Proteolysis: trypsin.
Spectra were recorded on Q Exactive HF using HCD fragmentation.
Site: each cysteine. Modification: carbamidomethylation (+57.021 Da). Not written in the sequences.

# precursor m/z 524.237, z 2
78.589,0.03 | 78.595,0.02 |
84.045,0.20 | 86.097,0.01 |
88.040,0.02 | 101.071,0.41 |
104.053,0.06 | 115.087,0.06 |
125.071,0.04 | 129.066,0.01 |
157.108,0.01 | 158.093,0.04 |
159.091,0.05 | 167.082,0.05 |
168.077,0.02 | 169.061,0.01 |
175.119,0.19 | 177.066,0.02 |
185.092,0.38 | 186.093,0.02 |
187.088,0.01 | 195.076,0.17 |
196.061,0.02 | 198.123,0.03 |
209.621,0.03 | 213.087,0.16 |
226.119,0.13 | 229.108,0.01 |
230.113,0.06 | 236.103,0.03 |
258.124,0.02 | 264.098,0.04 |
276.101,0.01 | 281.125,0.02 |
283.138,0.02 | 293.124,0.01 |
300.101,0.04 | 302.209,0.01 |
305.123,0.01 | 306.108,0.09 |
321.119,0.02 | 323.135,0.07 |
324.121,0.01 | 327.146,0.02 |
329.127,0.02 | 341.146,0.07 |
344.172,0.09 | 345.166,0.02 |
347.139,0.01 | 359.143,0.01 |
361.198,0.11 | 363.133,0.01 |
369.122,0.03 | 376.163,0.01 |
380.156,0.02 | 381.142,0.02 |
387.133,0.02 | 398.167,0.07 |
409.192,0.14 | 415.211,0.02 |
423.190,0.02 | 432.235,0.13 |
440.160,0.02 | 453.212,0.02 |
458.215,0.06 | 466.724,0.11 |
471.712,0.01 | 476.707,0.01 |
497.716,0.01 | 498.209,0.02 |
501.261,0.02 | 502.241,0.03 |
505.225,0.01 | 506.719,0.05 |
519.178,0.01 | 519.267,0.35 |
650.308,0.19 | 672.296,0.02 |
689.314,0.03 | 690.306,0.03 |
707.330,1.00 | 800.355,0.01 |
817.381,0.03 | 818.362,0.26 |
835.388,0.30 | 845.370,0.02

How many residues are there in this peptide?
The peptide has 9 residues.

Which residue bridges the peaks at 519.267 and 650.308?
Here the gap is 131.041, a match for methionine (M) with its residue mass of 131.040.

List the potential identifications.
1. DPQGMSAWR, probability 99%

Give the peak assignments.
84.045 = imm. Q-NH3, 88.040 = a1, 101.071 = imm. Q, 104.053 = imm. M, 157.108 = y1-H2O, 158.093 = y1-NH3, 159.091 = imm. W, 175.119 = y1, 185.092 = a2, 195.076 = b2-H2O, 198.123 = internal-PQ-CO, 213.087 = b2, 226.119 = internal-PQ, 258.124 = internal-AW, 276.101 = internal-GMS, 283.138 = internal-PQG, 323.135 = b3-H2O, 324.121 = b3-NH3, 341.146 = b3, 344.172 = y2-NH3, 345.166 = y6-H2O^2, 347.139 = internal-GMSA, 361.198 = y2, 380.156 = b4-H2O, 381.142 = b4-NH3, 398.167 = b4, 409.192 = y7-H2O^2, 415.211 = y3-NH3, 432.235 = y3, 458.215 = y8-NH3^2, 466.724 = y8^2, 501.261 = y4-H2O, 502.241 = y4-NH3, 519.267 = y4, 650.308 = y5, 689.314 = y6-H2O, 690.306 = y6-NH3, 707.330 = y6, 817.381 = y7-H2O, 818.362 = y7-NH3, 835.388 = y7

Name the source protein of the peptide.
Glycosyl hydrolases family 22 (GH22) domain-containing protein (LOC123794798, A0A452SSC5, Ursus americanus), residues 120 to 128.

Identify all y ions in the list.
y1, y2, y3, y4, y5, y6, y7 and y8.